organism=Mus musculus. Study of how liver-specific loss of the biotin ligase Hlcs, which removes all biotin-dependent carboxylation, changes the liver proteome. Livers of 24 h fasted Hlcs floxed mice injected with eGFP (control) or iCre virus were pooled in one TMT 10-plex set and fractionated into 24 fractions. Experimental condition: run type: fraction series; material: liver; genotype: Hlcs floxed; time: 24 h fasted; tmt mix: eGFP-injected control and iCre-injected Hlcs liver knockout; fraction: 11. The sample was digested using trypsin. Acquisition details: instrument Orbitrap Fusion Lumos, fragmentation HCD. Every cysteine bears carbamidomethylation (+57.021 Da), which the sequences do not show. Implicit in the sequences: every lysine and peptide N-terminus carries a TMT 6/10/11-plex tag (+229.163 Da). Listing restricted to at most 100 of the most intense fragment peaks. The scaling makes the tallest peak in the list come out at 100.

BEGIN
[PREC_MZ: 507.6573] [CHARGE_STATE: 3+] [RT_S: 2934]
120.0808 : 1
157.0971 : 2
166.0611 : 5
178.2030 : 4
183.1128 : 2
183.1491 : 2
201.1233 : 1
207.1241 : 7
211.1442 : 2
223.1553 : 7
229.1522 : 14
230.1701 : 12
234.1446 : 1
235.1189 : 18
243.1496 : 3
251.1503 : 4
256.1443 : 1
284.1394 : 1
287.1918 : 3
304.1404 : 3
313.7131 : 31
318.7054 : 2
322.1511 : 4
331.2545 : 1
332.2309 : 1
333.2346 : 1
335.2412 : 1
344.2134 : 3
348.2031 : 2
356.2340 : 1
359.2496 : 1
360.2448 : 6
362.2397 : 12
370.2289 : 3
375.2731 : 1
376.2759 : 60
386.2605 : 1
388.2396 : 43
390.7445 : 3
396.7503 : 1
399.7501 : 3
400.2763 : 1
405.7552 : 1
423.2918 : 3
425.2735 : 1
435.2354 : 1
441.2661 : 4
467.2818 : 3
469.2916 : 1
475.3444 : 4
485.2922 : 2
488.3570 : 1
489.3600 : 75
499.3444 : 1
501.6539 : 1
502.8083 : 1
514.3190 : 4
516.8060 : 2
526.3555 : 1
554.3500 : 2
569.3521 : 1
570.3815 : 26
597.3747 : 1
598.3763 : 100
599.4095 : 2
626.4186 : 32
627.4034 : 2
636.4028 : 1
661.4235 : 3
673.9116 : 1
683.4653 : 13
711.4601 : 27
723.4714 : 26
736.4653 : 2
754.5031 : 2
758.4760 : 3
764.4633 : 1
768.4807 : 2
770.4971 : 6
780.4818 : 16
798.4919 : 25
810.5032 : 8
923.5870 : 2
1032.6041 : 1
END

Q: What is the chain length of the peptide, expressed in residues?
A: Residue count: 10.

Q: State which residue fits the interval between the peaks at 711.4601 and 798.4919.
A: Between the peaks lies a gap of 87.0318, matching serine (S), for which the residue mass is 87.0320.

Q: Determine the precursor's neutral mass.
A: 1519.950 Da, the result of (m/z minus 1.00728) times 3.

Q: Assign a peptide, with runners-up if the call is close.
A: GTPLISPHIK
Confidence in the match: secure, 99%

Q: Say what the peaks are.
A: internal-IS-H2O = 183.1128; internal-PL-CO = 183.1491; internal-IS = 201.1233; internal-PH-CO = 207.1241; internal-PL = 211.1442; internal-HI-CO = 223.1553; intact tag = 230.1701; internal-PH = 235.1189; internal-HI = 251.1503; b1 = 287.1918; internal-SPH-H2O = 304.1404; y3 2+ = 313.7131; internal-SPH = 322.1511; internal-PHI = 348.2031; y1-NH3 = 359.2496; a2 = 360.2448; y4 2+ = 362.2397; b2-H2O = 370.2289; y1 = 376.2759; b2 = 388.2396; y5-H2O 2+ = 396.7503; y5 2+ = 405.7552; internal-TPLI = 425.2735; internal-ISPH = 435.2354; b3-H2O = 467.2818; b3 = 485.2922; y2 = 489.3600; p-H2O 3+ = 501.6539; b8 2+ = 516.8060; a4 = 570.3815; b4 = 598.3763; y3 = 626.4186; a5 = 683.4653; b5 = 711.4601; y4 = 723.4714; a6 = 770.4971; b6-H2O = 780.4818; b6 = 798.4919; y5 = 810.5032; y6 = 923.5870; b8 = 1032.6041

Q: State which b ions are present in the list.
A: b1, b2, b3, b4, b5, b6 and b8.